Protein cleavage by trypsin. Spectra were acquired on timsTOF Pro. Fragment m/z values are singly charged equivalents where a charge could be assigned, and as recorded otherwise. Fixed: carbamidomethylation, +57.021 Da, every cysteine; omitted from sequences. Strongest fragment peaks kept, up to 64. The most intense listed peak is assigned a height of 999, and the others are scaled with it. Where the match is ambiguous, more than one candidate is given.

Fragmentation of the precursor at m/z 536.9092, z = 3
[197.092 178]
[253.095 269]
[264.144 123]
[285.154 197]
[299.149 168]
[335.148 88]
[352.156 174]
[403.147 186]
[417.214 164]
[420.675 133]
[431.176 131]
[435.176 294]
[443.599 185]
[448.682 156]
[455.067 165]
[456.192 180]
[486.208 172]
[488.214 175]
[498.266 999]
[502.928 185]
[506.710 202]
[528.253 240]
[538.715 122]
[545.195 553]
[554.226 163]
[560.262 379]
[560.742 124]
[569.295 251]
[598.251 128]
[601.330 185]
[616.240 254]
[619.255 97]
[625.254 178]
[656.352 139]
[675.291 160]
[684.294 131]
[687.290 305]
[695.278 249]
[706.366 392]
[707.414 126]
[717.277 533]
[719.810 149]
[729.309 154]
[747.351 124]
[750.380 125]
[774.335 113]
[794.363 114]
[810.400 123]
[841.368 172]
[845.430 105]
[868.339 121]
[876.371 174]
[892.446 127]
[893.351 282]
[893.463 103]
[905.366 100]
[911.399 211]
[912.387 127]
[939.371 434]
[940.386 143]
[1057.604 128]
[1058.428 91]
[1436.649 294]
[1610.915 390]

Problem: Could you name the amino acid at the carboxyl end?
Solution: Lysine (K)

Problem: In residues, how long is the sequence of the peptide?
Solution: Residue count: 13.

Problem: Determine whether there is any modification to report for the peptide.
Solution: No modification to report.

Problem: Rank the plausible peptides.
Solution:
- TAHDEYWHAHVDK | 99%

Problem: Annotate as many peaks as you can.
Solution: y5++ = 285.154, y4 = 498.266, y8++ = 528.253, internal HDEY = 545.195, b5 = 554.226, y5 = 569.295, y6 = 706.366, b6 = 717.277, y7 = 892.446, y11 = 1436.649

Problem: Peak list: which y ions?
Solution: y4, y5, y6, y7, y8 and y11.

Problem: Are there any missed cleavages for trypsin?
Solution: None.

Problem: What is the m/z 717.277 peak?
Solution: The ion b6 accounts for m/z 717.277: the first 6 residues (TAHDEY), charge 1+.